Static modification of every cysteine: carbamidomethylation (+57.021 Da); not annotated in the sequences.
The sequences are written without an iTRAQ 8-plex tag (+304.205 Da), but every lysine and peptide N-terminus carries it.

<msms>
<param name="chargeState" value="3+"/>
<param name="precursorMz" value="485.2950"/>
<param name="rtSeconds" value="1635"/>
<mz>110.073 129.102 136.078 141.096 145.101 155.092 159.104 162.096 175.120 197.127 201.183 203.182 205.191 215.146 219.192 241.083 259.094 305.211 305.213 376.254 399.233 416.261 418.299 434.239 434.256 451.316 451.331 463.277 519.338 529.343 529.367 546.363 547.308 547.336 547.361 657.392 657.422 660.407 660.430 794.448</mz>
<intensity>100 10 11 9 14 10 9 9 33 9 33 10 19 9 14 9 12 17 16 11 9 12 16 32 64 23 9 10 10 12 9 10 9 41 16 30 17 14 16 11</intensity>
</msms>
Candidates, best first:
1. ELLHQIIQR (99%)
Molecular formula: C58[13C]7H112N19[15N]O17; Precursor error: -6.0 ppm; Share of listed intensity explained: 50%; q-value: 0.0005; Species: Felis catus; Order not fixed by the main ion series: I7-Q8
Fragment ions:
* 110.073 = immonium H
* 175.120 = y1
* 305.213 = whole tag
* 399.233 = y3-NH3
* 416.261 = y3
* 434.256 = b1
* 463.277 = b5++
* 519.338 = a2
* 529.343 = y4
* 547.336 = b2
* 657.392 = y5
* 660.430 = b3
* 794.448 = y6

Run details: This one is from Felis catus. Sample details: time: 7 days post-infection. Cleavage enzyme: trypsin. The mass spectrometer used for acquisition was TripleTOF 5600.